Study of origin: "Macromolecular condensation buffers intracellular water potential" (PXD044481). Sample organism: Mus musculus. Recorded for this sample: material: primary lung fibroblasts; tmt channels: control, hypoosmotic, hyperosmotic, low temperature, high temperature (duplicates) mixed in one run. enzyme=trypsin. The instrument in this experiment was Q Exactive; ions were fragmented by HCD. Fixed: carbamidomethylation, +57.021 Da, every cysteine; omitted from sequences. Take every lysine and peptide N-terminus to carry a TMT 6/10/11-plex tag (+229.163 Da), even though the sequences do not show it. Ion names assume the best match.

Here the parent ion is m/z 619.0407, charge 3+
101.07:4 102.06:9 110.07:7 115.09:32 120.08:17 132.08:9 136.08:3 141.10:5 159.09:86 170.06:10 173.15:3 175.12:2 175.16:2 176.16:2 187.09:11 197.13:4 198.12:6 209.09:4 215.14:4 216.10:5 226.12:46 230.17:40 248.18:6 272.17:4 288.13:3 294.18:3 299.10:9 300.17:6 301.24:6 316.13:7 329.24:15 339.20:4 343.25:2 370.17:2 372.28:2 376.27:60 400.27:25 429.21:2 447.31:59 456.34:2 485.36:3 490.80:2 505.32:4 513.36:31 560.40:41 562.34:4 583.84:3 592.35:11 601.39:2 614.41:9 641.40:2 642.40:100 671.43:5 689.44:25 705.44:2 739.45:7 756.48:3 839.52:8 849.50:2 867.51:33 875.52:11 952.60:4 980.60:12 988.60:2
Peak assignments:
* 376.27 = y1
* 447.31 = y2
* 560.40 = y3
* 689.44 = y4
* 875.52 = y5
* 988.60 = y6
* 329.24 = b1
* 400.27 = b2
* 513.36 = b3
* 642.40 = b4
* 739.45 = b5
* 867.51 = b6
* 980.60 = b7
* 671.43 = y4-18
* 849.50 = b6-18
* 301.24 = a1
* 372.28 = a2
* 485.36 = a3
* 614.41 = a4
* 839.52 = a6
* 952.60 = a7
* 198.12 = int PQ-28
* 226.12 = int PQ
* 272.17 = int LW-28
* 288.13 = int WE-28
* 300.17 = int LW
* 316.13 = int WE
* 339.20 = int PQL
* 429.21 = int LWE
* 101.07 = Imm-Q
* 102.06 = Imm-E
* 159.09 = Imm-W
* 230.17 = tag ion
Sequences that fit:
1. VALEPQLWELAK - 99%
PTMs: only the fixed ones | Chemical formula: C82[13C]8H145N17[15N]2O22 | Calculated mass: 1854.1021 Da | Precursor error: -1.0 ppm | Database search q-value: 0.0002 | Taxon: Mus musculus | Measured neutral mass: 1854.100 Da